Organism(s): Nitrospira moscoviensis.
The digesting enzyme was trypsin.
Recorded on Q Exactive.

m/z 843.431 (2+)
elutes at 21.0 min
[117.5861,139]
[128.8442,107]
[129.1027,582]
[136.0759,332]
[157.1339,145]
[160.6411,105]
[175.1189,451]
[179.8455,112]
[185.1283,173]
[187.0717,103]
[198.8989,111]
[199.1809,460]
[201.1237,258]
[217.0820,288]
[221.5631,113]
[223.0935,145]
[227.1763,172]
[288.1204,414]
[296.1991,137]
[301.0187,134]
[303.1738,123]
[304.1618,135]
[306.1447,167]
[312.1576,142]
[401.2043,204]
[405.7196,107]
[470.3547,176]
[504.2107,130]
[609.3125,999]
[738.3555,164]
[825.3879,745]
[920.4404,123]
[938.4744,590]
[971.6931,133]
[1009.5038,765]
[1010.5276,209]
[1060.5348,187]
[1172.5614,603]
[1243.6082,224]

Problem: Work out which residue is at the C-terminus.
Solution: It is arginine (R).

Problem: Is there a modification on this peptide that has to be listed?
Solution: Modifications to report: none.

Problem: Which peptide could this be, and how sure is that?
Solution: LLSEAYALSEPAHER (0.99)

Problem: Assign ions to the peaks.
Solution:
m/z 136.0759: Y immonium
m/z 157.1339: int AL-CO
m/z 175.1189: y1
m/z 185.1283: int AL
m/z 199.1809: a2
m/z 201.1237: int LS
m/z 217.0820: int SE
m/z 227.1763: b2
m/z 288.1204: int SEA
m/z 296.1991: b3-H2O
m/z 304.1618: y2
m/z 306.1447: int AYA
m/z 401.2043: int LSEA
m/z 609.3125: y5
m/z 738.3555: y6
m/z 825.3879: y7
m/z 938.4744: y8
m/z 1009.5038: y9
m/z 1172.5614: y10
m/z 1243.6082: y11

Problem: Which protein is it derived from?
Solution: Uncharacterized protein (NITMOv2_0793, A0A0K2G8E1), residues 322 to 336.

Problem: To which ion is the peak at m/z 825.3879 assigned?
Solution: m/z 825.3879 is labelled y7, which refers to the last 7 residues (SEPAHER), charge 1+.

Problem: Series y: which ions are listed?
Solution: y1, y2, y5, y6, y7, y8, y9, y10 and y11.